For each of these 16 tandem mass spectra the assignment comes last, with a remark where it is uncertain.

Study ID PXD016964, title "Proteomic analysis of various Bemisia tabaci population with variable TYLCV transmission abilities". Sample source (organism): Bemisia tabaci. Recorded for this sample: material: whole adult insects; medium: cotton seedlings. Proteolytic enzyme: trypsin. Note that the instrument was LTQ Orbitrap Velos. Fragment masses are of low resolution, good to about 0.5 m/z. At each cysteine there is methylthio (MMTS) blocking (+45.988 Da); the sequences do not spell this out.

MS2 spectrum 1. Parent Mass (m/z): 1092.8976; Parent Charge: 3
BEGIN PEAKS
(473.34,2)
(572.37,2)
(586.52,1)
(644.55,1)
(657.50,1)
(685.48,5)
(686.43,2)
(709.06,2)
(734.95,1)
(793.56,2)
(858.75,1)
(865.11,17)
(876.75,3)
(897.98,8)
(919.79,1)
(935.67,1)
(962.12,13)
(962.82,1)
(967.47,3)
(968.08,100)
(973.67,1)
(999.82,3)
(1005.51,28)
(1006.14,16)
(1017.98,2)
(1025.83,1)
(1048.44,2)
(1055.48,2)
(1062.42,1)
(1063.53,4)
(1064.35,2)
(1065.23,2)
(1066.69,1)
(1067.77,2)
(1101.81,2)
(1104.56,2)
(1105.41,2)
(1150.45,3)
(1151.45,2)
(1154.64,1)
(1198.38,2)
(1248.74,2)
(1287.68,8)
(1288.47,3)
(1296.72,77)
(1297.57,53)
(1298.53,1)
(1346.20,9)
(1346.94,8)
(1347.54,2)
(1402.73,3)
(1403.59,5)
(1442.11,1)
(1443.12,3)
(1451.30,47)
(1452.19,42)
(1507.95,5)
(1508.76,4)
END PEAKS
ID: no peptide assigned
Measured neutral mass: 3275.671 Da

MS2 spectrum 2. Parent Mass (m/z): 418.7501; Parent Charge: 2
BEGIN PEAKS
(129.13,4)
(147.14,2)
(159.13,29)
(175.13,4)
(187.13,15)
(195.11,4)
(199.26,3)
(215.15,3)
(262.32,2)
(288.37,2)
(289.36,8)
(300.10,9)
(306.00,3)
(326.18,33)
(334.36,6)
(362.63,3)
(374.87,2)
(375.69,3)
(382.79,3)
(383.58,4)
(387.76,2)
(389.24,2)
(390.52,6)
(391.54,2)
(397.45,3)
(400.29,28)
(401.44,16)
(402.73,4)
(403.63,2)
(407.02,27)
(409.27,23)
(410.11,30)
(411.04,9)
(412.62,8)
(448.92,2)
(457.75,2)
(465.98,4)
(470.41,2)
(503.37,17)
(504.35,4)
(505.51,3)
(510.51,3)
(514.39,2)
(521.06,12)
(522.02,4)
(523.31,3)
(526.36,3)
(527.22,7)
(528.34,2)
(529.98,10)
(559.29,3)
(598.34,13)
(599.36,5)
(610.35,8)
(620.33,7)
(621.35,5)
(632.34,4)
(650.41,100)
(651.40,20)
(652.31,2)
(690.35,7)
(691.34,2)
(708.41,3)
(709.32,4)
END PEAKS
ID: SVFIKDK
Confidence in the match: 0.80
Measured neutral mass: 835.486 Da
Labelled peaks:
650.41 y5
326.18 y5²⁺
410.11 precursor-H2O²⁺
159.13 a2
651.40 y5 isotope
503.37 y4
187.13 b2
690.35 b6
504.35 y4 isotope
129.13 y1-H2O
262.32 y2
147.14 y1
691.34 b6 isotope

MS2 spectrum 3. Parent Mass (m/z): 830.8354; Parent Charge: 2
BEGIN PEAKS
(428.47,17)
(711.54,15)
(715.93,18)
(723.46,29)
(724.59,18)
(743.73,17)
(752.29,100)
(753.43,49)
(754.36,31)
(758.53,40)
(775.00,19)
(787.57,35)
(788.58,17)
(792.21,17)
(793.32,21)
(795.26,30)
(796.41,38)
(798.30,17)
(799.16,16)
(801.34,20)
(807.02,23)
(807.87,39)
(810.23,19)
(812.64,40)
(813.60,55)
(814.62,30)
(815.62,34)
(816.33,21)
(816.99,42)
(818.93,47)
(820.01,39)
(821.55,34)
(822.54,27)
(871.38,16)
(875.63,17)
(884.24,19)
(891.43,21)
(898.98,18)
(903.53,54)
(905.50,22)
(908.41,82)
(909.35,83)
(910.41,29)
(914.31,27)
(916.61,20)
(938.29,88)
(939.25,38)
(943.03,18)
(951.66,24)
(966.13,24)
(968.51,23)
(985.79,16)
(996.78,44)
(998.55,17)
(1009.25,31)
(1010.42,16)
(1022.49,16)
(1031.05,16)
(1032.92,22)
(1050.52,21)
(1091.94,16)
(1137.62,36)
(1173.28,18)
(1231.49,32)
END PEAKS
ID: no reliable match
Measured neutral mass: 1659.656 Da

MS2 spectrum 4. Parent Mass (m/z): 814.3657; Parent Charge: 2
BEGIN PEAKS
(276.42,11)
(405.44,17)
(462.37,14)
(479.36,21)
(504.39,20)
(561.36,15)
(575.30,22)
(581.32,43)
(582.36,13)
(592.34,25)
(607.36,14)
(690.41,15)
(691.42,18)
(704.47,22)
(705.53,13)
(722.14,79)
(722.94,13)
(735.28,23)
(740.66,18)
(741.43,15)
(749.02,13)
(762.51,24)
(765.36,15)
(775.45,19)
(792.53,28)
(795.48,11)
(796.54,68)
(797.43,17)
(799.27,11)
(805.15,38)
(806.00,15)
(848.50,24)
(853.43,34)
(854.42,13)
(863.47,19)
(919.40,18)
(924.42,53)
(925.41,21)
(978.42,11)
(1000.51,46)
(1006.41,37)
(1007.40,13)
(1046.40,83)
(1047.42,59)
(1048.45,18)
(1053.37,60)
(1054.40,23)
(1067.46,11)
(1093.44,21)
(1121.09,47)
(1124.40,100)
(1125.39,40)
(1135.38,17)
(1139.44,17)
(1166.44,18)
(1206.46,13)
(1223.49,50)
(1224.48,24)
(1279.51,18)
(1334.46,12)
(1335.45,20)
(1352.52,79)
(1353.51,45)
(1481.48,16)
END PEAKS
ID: YEEAESALQEAMEK
Confidence in the match: 0.98
Mass error: +5.2 ppm | Backbone bonds with an ion: 9 of 13 | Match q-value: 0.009 | Measured neutral mass: 1626.717 Da
Labelled peaks:
1352.52 b12
1353.51 b12 isotope
805.15 precursor-H2O²⁺
1006.41 y9
848.50 y7
735.28 y6
1335.45 y12 or b12-NH3
919.40 y8
1135.38 y10
1481.48 b13
607.36 y5
1206.46 y11
1007.40 y9 isotope
1334.46 b12-H2O

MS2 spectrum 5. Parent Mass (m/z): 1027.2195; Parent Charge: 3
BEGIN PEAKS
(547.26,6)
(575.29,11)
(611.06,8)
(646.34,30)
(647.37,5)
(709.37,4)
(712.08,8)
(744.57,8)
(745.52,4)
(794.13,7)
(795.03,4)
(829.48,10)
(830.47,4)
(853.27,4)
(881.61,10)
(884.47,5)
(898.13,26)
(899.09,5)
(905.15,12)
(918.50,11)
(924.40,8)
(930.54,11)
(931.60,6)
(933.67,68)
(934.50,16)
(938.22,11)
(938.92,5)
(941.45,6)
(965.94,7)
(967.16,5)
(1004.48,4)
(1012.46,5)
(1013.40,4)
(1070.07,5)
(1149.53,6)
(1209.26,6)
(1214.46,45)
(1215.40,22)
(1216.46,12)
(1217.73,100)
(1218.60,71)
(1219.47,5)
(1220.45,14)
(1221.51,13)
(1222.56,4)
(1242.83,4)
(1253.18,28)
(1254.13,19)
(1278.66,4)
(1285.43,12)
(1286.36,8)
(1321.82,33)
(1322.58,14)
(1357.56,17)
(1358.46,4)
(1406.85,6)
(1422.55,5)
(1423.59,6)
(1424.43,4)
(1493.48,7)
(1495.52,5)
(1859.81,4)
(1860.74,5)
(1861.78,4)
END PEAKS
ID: unidentified
Measured neutral mass: 3078.637 Da

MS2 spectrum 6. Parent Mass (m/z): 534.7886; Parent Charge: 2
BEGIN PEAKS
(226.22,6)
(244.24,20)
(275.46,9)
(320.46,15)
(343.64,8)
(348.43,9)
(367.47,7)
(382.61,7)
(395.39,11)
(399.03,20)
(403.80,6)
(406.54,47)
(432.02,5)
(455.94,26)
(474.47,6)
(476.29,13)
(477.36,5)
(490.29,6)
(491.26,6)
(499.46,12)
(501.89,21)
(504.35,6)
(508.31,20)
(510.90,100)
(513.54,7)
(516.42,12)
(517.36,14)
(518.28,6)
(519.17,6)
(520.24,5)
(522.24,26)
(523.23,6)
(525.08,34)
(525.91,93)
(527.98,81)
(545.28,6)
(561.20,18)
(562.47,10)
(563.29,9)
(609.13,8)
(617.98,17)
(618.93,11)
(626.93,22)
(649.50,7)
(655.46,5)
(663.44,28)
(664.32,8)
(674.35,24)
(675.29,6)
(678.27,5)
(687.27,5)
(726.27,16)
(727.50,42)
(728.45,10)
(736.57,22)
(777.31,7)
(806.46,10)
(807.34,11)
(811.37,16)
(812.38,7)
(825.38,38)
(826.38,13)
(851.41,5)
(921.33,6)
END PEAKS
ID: unidentified
Measured neutral mass: 1067.563 Da

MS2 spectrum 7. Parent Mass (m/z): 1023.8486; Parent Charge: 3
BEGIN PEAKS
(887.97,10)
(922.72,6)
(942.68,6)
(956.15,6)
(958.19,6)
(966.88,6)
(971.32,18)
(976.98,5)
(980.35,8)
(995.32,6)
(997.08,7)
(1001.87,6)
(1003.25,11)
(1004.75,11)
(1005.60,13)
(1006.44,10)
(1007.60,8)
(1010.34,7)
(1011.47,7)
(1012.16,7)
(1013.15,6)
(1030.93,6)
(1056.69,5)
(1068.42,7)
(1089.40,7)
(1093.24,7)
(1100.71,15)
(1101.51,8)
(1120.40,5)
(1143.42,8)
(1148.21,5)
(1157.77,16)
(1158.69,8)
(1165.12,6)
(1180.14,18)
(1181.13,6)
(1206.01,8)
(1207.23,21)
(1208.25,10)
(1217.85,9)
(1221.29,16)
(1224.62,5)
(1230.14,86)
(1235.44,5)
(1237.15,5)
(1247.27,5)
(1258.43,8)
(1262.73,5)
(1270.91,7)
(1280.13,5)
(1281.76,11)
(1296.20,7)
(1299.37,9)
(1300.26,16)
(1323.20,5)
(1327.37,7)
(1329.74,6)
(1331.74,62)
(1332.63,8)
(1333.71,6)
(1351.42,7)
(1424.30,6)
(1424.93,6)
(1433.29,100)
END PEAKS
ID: not identified
Measured neutral mass: 3068.524 Da

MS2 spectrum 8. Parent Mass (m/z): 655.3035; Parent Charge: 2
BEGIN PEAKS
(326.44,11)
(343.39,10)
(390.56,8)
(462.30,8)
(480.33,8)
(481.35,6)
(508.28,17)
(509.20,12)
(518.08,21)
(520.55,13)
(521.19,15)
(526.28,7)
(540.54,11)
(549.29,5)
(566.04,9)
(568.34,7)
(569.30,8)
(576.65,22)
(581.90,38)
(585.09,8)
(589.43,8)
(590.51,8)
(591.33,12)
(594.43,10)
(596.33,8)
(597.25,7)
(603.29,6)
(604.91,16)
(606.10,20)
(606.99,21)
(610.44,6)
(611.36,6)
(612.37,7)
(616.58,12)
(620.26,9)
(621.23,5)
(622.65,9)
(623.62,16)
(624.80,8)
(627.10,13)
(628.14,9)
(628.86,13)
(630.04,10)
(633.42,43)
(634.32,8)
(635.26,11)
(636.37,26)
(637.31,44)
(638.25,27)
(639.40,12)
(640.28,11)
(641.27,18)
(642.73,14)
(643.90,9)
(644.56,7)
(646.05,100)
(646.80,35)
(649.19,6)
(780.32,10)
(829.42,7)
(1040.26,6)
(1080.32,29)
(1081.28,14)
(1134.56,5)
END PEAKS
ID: TKGNEMMQSQR
Confidence in the match: 0.85
Mass error: +0.8 ppm | Backbone bonds with an ion: 5 of 10 | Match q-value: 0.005 | Measured neutral mass: 1308.592 Da
Labelled peaks:
646.05 precursor-H2O²⁺
1080.32 y9
518.08 y4
604.91 y10²⁺
1081.28 y9 isotope
780.32 y6
649.19 y5

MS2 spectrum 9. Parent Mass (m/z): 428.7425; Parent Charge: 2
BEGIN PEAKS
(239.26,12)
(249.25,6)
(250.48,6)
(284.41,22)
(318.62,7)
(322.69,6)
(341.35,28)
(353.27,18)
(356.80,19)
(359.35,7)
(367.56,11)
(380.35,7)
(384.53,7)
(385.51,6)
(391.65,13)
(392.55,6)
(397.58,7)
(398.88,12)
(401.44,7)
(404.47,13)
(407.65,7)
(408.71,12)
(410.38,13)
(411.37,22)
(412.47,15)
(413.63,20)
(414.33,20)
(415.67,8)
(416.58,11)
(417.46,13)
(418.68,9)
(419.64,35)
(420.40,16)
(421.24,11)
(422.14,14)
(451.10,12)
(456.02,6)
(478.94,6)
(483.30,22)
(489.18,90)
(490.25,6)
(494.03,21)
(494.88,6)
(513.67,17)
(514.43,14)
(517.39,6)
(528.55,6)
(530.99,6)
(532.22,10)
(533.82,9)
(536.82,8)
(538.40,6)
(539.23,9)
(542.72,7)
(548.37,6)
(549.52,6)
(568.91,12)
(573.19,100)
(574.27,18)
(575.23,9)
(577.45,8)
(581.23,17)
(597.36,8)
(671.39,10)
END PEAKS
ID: no confident match
Measured neutral mass: 855.470 Da

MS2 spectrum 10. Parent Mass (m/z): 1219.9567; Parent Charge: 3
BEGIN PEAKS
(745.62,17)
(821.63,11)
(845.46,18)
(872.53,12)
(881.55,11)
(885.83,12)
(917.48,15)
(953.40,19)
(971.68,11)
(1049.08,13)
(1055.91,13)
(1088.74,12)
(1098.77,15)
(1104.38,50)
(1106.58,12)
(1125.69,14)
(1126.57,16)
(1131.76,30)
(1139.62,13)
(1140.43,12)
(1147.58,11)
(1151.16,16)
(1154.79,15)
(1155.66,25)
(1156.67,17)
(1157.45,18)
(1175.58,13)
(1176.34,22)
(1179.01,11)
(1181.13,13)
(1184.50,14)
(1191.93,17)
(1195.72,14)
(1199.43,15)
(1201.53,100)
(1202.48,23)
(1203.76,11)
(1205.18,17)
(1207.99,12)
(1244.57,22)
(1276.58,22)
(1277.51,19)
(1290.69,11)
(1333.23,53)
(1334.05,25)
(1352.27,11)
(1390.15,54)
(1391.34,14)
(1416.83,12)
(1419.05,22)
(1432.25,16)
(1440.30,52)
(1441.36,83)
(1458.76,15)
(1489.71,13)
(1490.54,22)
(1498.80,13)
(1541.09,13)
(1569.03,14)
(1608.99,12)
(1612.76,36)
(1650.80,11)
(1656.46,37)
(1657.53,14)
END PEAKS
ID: unknown
Measured neutral mass: 3656.848 Da

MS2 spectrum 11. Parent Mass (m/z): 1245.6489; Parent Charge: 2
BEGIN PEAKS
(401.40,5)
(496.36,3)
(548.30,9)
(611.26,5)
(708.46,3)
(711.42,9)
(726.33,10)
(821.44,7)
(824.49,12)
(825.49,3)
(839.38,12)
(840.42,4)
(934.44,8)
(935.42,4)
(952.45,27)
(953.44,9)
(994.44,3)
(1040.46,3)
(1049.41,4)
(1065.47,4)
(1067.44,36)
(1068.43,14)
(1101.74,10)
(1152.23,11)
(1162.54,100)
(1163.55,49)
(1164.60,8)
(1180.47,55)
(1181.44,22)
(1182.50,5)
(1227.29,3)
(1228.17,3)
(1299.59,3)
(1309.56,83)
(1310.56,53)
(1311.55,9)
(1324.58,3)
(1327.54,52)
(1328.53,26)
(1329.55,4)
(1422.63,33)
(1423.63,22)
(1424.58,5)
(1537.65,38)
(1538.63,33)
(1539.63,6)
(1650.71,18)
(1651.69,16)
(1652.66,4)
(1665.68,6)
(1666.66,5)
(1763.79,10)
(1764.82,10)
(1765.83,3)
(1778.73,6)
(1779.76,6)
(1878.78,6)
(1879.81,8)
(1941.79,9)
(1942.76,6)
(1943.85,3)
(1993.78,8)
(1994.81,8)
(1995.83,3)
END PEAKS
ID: none found
Measured neutral mass: 2489.283 Da

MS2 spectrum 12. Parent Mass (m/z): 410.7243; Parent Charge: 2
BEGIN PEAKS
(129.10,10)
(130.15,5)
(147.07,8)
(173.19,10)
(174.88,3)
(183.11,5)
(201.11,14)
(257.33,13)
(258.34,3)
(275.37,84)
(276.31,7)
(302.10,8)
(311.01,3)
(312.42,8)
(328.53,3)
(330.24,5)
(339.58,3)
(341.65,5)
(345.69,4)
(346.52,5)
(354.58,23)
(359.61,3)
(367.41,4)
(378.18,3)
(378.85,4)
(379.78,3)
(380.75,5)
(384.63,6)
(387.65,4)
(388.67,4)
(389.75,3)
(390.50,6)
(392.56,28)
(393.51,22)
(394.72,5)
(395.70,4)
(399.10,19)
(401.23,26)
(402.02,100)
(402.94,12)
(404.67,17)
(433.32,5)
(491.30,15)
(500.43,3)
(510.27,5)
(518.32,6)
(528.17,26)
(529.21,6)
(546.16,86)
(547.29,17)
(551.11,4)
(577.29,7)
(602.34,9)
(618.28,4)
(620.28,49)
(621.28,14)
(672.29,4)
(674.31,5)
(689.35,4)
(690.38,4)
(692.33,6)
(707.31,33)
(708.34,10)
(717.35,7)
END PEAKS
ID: LSETDKK
Confidence in the match: 0.95
Mass error: +0.3 ppm | Backbone bonds with an ion: 5 of 6 | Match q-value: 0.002 | Measured neutral mass: 819.434 Da
Labelled peaks:
402.02 precursor-H2O²⁺
546.16 b5
620.28 y5
707.31 y6
528.17 b5-H2O
547.29 b5 isotope
491.30 y4
621.28 y5 isotope
201.11 b2
129.10 y1-H2O
173.19 a2
708.34 y6 isotope
602.34 y5-H2O
147.07 y1
302.10 a3
529.21 b5-H2O isotope
183.11 b2-H2O
674.31 b6
330.24 b3
689.35 y6-H2O

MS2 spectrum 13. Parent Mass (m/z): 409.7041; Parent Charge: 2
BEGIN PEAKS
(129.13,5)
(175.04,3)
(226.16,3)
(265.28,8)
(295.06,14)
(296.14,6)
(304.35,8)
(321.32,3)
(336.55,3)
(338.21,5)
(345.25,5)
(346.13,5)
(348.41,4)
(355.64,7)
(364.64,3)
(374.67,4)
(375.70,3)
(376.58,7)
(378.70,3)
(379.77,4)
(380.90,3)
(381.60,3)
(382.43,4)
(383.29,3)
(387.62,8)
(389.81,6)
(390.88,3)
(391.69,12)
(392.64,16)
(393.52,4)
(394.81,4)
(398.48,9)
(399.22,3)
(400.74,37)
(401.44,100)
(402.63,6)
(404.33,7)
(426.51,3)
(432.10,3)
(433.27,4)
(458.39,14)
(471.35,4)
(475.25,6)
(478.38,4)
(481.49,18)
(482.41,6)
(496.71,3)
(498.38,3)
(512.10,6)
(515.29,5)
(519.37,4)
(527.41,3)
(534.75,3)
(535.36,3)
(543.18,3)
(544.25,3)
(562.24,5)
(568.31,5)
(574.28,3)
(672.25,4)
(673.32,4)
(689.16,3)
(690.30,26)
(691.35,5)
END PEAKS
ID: ENTVAER
Confidence in the match: 0.35
Next best: QPTTSER 0.05
The fragments do not clearly separate these candidates.
Measured neutral mass: 817.394 Da
Labelled peaks (top candidate):
400.74 precursor-H2O²⁺
304.35 y2
515.29 b5
498.38 b5-NH3
226.16 b2-H2O

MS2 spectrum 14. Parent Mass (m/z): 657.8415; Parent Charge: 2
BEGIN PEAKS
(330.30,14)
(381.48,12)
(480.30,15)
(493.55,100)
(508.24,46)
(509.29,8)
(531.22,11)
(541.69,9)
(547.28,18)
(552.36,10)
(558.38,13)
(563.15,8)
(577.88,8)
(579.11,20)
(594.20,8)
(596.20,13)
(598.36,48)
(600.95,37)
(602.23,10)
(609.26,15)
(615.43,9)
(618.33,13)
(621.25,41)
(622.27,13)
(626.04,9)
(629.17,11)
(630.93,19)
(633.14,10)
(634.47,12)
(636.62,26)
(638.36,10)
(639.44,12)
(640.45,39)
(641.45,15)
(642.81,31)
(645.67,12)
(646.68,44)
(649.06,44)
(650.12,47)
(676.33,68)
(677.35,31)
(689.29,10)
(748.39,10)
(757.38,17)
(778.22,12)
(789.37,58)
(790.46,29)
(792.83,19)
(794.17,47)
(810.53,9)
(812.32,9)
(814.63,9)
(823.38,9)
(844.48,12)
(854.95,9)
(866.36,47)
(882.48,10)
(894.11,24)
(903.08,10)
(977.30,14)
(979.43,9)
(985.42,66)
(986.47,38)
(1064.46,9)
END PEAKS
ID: EAEPVIEEVTAK
Confidence in the match: 0.60
Measured neutral mass: 1313.668 Da
Labelled peaks:
493.55 y9²⁺
676.33 y6
985.42 y9
789.37 y7
508.24 b5-H2O
649.06 precursor-H2O²⁺
621.25 b6-H2O
986.47 y9 isotope
677.35 y6 isotope
790.46 y7 isotope
547.28 y5
622.27 b6-H2O isotope
639.44 b6
509.29 b5-H2O isotope

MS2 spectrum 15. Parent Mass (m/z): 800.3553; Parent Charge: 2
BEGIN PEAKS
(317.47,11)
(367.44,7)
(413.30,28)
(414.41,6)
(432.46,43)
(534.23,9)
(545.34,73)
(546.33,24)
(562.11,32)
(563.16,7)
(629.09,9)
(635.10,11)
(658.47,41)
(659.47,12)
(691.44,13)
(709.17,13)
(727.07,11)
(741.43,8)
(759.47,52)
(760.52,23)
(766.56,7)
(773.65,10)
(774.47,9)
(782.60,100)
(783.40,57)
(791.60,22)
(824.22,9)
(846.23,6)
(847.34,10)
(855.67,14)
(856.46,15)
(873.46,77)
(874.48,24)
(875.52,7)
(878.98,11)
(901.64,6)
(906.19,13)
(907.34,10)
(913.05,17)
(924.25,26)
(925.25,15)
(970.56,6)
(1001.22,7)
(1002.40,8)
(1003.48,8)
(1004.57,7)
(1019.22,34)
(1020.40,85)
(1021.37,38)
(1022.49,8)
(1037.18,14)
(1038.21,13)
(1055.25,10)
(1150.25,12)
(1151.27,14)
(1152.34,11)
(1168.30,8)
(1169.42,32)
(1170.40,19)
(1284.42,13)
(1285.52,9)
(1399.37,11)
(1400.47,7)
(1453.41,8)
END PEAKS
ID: no reliable match
Measured neutral mass: 1598.696 Da

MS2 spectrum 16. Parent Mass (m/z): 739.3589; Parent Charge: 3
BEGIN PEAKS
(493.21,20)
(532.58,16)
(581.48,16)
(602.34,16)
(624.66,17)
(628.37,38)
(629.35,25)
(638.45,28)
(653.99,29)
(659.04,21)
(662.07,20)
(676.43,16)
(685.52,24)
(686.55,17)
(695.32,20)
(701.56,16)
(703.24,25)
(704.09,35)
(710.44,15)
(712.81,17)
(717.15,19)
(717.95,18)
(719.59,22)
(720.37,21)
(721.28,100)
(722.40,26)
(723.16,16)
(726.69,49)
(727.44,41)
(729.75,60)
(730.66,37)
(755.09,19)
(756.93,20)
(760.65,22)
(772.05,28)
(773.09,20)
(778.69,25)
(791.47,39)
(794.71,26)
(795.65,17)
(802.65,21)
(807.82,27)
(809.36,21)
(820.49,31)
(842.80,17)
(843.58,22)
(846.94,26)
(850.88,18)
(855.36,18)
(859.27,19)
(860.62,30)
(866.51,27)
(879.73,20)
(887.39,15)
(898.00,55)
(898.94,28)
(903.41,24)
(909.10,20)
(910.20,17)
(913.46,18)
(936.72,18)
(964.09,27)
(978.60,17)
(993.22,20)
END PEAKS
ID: no peptide assigned
Measured neutral mass: 2215.055 Da